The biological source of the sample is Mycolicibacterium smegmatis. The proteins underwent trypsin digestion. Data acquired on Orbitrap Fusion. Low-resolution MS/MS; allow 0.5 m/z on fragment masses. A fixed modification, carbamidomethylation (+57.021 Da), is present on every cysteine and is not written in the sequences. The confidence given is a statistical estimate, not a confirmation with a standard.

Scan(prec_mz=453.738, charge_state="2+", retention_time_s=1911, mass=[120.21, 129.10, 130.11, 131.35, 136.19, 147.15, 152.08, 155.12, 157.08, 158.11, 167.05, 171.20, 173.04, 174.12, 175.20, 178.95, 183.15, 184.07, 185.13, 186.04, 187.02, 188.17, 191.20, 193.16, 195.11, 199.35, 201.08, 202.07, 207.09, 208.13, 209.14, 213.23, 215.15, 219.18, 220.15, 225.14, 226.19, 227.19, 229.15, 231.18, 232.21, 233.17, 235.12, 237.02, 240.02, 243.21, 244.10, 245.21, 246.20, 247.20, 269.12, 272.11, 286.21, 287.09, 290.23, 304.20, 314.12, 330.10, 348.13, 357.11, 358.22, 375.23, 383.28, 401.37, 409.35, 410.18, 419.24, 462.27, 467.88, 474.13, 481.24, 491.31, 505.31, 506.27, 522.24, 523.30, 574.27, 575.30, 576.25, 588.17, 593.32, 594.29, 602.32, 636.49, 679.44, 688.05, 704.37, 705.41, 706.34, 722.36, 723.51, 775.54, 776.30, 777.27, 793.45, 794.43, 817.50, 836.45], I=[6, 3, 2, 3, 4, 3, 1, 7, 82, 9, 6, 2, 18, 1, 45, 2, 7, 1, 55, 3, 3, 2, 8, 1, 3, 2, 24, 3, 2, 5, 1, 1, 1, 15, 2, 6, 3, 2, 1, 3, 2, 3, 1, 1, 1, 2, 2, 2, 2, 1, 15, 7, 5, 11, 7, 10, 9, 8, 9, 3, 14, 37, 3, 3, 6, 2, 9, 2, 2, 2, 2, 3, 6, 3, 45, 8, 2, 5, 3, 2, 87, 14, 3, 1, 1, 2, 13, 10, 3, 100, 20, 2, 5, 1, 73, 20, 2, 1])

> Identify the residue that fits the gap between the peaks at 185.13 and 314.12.
Gap: 128.99 | Match: glutamate (E) | Residue mass: 129.04

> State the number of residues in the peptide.
The peptide has 8 residues.

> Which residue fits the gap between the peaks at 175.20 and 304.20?
The gap comes to 129.00. The residue that fits is glutamate (E), residue mass 129.04.

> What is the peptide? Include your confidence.
1) LAEAFAER (99%)

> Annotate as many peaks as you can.
120.21  imm(F)
157.08  a2 or y1-H2O
167.05  b2-H2O
175.20  y1
185.13  b2
287.09  y2-NH3
304.20  y2
314.12  b3
358.22  y3-NH3
375.23  y3
505.31  y4-NH3
522.24  y4
523.30  y4 13C
593.32  y5
594.29  y5 13C
704.37  y6-H2O or a7
722.36  y6
723.51  y6 13C
793.45  y7
794.43  y7 13C

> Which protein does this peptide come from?
Methionine synthase (metH, A0QZX6), residues 1113 to 1120.

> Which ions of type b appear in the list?
b2 and b3.

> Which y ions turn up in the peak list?
y1, y2, y3, y4, y5, y6 and y7.